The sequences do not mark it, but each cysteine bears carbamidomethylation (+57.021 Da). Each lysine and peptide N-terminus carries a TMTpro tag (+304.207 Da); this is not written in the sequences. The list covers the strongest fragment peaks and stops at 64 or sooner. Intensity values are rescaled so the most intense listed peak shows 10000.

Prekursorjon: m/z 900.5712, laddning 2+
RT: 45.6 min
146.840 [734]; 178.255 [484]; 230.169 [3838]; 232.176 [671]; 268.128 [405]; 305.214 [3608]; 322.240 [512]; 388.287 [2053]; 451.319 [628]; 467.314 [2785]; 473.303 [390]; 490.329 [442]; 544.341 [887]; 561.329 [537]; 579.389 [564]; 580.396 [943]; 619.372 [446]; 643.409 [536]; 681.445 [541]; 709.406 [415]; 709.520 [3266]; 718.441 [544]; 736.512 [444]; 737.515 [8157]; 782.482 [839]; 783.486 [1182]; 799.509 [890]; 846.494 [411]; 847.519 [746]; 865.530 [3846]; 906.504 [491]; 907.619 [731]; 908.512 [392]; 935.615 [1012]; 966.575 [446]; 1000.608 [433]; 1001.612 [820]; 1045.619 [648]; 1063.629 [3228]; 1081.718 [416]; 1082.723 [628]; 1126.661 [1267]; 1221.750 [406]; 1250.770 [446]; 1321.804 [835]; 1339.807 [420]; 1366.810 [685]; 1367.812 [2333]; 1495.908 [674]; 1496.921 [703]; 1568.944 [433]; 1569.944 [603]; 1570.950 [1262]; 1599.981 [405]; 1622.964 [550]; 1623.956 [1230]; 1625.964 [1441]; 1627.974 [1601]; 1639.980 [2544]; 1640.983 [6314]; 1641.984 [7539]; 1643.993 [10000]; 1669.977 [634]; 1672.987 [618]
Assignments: no assignments
Rank 1: unidentified
Measured neutral mass: 1799.128 Da

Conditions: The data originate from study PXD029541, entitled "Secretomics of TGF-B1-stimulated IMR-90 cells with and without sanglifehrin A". The sample derives from Homo sapiens. Recorded for this sample: strain: IMR-90; material: lung fibroblast culture supernatant (secretome); method: TMT multiplexed, Orbitrap Fusion Lumos; extract: tryptic peptides. Proteolysis: trypsin.